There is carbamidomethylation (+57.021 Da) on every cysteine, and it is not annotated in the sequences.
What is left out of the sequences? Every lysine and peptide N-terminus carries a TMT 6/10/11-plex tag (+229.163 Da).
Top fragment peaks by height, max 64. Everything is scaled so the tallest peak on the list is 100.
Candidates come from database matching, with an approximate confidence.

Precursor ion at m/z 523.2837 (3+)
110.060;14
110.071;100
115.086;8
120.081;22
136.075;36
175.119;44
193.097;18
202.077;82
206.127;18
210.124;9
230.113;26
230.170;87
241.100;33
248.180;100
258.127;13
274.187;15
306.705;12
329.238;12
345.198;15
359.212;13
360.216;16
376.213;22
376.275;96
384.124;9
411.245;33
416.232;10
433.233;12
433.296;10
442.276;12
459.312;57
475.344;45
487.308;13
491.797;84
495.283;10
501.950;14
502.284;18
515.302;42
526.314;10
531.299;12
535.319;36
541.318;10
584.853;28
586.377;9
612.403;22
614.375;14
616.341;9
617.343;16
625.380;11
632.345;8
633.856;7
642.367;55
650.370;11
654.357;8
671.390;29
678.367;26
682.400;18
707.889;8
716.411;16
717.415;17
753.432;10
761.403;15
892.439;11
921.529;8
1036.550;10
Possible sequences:
1) GEVYMM(ox)HVK [tentative, 60%]
2) GEVYM(ox)MHVK [speculative, 35%]
The peaks do not settle the modification site.
Source protein: Uncharacterized protein (EU348_18085, A0A411DRI6)
Protein positions: 392-400
Identified fragments (best match):
| m/z | ion |
|---|---|
| 376.275 | y1 |
| 475.344 | y2 |
| 612.403 | y3 |
| 306.705 | y3++ |
| 416.232 | b2 |
| 515.302 | b3 |
| 678.367 | b4 |
| 892.439 | b6-CH4SO |
| 487.308 | a3 |
| 650.370 | a4 |
| 501.950 | p-CH4SO+++ |
| 110.071 | imm H |
| 136.075 | imm Y |
| 230.170 | intact tag |
| 502.284 | p-CH4SO+++ M+1 |

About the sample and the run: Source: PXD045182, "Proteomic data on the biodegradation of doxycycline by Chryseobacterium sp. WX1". The sample originates from Chryseobacterium sp. P567. Conditions of this sample: strain: WX1; material: cells; time: 24 h; medium: doxycycline degradation medium. Digested with trypsin. Spectra were recorded on Orbitrap Exploris 480 using HCD fragmentation.